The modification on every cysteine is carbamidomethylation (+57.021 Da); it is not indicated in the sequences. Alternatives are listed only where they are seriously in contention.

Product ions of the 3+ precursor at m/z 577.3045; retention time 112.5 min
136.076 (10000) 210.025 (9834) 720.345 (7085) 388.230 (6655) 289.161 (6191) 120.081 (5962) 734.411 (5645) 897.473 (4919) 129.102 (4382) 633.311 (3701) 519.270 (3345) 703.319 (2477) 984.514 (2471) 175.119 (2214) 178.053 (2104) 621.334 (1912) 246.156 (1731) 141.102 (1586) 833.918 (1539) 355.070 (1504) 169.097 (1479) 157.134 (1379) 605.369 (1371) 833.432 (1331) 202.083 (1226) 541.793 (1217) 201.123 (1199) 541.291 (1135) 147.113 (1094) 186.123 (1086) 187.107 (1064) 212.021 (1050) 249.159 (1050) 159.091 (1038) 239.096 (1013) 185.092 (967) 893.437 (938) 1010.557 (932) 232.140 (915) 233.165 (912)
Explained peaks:
* 175.12 = y1+
* 232.14 = y2+
* 289.16 = y3+
* 388.23 = y4+
* 519.27 = y5+
* 633.31 = y6+
* 720.35 = y7+
* 833.43 = y8+
* 605.37 = b5+
* 734.41 = b6+
* 897.47 = b7+
* 1010.56 = b8+
* 703.32 = y7-NH3+
* 201.12 = internal TV
* 202.08 = internal SN
* 136.08 = imm(Y)
Peptide candidates:
  KLYTVEYLSNMVGGR	99%
PTMs: none; Elemental formula: C77H124N20O23S; Error: +2.8 ppm; Share of listed intensity explained: 55%; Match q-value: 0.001; Species: Homo sapiens; Measured neutral mass: 1728.892 Da; Cleavage: one end was not made by the enzyme

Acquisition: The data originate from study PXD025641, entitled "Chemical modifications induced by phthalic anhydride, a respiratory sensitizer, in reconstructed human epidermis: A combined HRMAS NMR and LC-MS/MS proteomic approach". The sample derives from Homo sapiens. Sample conditions: material: reconstructed human epidermis. The proteins were cleaved with trypsin. Measured on Q Exactive HF.